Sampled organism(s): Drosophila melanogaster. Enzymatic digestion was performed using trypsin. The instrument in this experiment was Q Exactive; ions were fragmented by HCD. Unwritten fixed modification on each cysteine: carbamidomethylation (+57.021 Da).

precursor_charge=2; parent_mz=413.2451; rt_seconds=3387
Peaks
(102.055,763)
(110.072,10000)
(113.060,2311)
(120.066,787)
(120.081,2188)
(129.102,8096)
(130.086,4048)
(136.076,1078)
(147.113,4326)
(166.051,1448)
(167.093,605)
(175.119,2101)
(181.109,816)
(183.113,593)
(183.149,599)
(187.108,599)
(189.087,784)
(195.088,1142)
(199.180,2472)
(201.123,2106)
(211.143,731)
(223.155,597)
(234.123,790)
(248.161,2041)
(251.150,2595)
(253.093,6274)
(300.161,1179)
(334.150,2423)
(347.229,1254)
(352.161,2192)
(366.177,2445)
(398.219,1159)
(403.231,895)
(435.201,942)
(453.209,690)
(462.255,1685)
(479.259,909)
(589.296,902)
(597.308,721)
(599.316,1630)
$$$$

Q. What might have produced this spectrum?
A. LLHDVTK (prob. 0.99)

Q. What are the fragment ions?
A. immonium H at 110.072 | y1-H2O at 129.102 | y1-NH3 at 130.086 | y1 at 147.113 | a2 at 199.180 | y2 at 248.161 | y5 2+ at 300.161 | y3 at 347.229 | internal-HDV at 352.161 | internal-LHD at 366.177 | internal-HDVT at 453.209 | y4 at 462.255 | b4 at 479.259 | y5 at 599.316

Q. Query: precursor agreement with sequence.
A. That is an error of +0.1 ppm, since the calculated m/z is 413.2451.

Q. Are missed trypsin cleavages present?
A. Missed sites: 0.